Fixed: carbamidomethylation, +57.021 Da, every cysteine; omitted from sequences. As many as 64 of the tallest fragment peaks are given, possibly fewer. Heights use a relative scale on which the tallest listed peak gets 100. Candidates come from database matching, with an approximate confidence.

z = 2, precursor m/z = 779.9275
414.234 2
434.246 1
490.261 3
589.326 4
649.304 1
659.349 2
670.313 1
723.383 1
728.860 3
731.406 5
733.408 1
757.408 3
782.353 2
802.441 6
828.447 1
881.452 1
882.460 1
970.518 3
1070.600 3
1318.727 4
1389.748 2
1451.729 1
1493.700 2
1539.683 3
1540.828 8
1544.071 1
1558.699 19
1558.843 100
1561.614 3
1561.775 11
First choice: LGATAEK(+86.04)AAAVGTANK - tentative
Observed mass: 1557.840 Da
Peak identities: b5 = 414.23, y5 = 490.26, y6 = 589.33, y13^2 = 659.35, y15^2 = 723.38, y8 = 731.41, b7 = 757.41, y9 = 802.44, b8 = 828.45, b9-17 = 882.46, b10 = 970.52, precursor = 1558.84

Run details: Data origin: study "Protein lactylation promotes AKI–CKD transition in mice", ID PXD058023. The sample derives from Mus musculus. The sample: material: kidney. Digestion protease: trypsin. Spectrometer: timsTOF Pro. Peaks come from MaxQuant's processed lists, in which most multiply charged fragments are given as 1+.